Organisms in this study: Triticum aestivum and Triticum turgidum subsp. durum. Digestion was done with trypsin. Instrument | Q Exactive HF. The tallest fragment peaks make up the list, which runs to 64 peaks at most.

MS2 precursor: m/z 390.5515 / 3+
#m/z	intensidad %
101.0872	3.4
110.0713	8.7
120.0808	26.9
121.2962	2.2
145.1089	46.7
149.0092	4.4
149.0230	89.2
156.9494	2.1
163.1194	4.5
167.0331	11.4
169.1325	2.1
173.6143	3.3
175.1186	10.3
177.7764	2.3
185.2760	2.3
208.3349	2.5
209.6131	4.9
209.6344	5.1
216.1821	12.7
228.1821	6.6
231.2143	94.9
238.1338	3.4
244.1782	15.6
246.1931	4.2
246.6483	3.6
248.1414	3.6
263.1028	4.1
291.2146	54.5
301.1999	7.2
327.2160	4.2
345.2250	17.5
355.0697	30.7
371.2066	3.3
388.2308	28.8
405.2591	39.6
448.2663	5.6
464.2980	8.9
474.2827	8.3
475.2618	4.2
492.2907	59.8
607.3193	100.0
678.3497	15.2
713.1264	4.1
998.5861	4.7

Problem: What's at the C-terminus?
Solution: Lysine (K).

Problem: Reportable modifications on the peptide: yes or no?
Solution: Yes (an iTRAQ 4-plex tag on the N-terminus and an iTRAQ 4-plex tag on K8).

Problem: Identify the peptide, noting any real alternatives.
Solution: (+144.10)-VTFDASNK(+144.10) 99%

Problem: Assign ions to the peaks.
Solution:
y1	291.2146
y2	405.2591
y3^2	246.6483
b1	244.1782
b2	345.2250
b3	492.2907
b4	607.3193
b5	678.3497
y2-NH3	388.2308
y3-NH3	475.2618
y3-NH3^2	238.1338
b2-H2O	327.2160
b3-H2O	474.2827
a1	216.1821
a3	464.2980
internal FD	263.1028
Imm-F	120.0808
whole tag	145.1089

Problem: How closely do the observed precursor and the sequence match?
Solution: With a calculated m/z of 390.5517, the error comes to -0.4 ppm.

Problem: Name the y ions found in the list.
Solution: y1, y2 and y3.

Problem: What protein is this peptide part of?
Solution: Uncharacterized protein (TRITD_1Av1G107460, A0A9R0UTW3, Triticum turgidum), residues 23 to 30; the same sequence is also encoded elsewhere (other genes: 4).

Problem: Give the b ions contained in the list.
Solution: b1, b2, b3, b4 and b5.